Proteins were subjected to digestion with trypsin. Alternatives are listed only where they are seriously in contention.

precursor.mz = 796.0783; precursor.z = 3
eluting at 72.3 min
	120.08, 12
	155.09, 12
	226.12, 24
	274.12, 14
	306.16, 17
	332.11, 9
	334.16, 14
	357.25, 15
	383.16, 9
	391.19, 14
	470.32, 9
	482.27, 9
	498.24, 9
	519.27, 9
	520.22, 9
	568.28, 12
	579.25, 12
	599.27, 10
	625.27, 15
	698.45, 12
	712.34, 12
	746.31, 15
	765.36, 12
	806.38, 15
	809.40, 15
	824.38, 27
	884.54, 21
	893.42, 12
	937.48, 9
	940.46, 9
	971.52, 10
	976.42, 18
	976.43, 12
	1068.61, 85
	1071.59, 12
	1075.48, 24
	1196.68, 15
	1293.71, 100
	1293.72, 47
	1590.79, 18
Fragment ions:
357.25,y(3) +PIK
698.45,y(6) +LDL
884.54,y(7) +W
1068.61,y(9) +PS
1196.68,y(11) +GA
1293.72,y(12) +P
334.16,b(2) +FW
579.25,b(5) +GTS
976.43,b(8)-H2O
1075.48,b(9)-H2O
306.16,a(2)
Top hit: FWGTSWQTVPGAPSWLDLPIK [90%]
PTMs: none | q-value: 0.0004 | Residues the ladder does not order: F1-W2, G3-S5, W6-V9, G11-A12, P13-S14, L16-L18, P19-K21